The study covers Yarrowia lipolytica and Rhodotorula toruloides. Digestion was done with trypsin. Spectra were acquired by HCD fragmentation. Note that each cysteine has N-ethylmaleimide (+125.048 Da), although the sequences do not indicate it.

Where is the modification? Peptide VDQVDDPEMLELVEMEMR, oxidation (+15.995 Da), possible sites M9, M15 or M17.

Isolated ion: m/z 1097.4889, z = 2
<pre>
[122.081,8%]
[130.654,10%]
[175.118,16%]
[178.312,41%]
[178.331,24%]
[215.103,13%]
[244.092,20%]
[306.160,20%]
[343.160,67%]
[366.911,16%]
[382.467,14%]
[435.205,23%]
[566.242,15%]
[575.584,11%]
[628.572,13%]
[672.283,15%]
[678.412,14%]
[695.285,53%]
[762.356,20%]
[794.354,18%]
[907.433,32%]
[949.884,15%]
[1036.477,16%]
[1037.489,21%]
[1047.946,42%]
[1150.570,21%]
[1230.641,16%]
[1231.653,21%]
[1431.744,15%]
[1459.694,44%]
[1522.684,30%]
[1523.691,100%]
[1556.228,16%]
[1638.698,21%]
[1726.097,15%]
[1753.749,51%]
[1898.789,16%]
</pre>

A modification at M9 accounts for y5 at 695.285, y6 at 794.354 and y7 at 907.433, whereas one at M15 does not. What is seen for y3 at 435.205, y5 at 695.285 and y7 at 907.433 fits M9 and does not fit M17. The modification is placed on M9, which gives VDQVDDPEM[+15.9949]LELVEMEMR.

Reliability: confident
Explained peaks:
175.118 → y1 +R
306.160 → y2 +M
435.205 → y3 +E
566.242 → y4 +M
695.285 → y5 +E
794.354 → y6 +V
907.433 → y7 +L
1036.477 → y8 +E
1522.684 → y12
1047.946 → y17^2
215.103 → b2 +VD
343.160 → b3 +Q
672.283 → b6 +VDD